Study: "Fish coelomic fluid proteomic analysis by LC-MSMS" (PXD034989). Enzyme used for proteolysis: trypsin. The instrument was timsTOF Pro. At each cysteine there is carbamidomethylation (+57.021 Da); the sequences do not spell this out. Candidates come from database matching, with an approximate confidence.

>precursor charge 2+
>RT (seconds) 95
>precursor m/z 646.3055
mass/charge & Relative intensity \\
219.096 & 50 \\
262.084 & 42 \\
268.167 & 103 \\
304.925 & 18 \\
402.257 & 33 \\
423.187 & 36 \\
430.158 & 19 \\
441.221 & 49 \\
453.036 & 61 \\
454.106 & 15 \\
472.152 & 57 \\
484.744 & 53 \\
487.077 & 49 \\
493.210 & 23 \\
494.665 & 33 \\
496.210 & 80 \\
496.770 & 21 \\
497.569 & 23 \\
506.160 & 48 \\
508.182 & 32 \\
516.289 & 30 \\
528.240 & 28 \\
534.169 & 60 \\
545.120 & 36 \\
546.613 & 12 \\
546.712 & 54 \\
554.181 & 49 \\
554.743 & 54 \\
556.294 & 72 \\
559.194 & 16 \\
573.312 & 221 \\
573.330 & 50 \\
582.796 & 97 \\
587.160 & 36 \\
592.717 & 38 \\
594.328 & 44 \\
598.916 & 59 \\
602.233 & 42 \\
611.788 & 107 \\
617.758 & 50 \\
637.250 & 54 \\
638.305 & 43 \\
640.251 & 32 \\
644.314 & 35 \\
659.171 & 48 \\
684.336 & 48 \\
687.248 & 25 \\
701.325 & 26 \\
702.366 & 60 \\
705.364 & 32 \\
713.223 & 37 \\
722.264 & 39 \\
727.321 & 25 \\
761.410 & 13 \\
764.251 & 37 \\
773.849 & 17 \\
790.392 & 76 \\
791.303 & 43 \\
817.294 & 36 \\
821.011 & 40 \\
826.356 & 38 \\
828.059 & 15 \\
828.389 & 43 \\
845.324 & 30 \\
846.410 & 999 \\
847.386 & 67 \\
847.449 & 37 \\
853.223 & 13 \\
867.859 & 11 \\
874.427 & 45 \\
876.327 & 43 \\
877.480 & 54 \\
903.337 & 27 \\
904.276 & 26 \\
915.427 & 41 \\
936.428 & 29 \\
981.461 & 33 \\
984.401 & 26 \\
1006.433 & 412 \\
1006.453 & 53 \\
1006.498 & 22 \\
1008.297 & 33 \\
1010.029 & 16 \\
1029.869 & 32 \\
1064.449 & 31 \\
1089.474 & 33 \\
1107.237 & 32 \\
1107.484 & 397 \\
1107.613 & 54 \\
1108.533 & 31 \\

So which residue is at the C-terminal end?
Arginine [R].

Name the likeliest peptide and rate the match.
AITCGSEGNVQR
Conf.: 0.99

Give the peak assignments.
268.17 b3-H2O, 516.29 y4, 556.29 y5-NH3, 573.31 y5, 684.34 y6-H2O, 702.37 y6, 828.39 y8-H2O, 846.41 y8, 1006.43 y9, 1089.47 y10-H2O, 1107.48 y10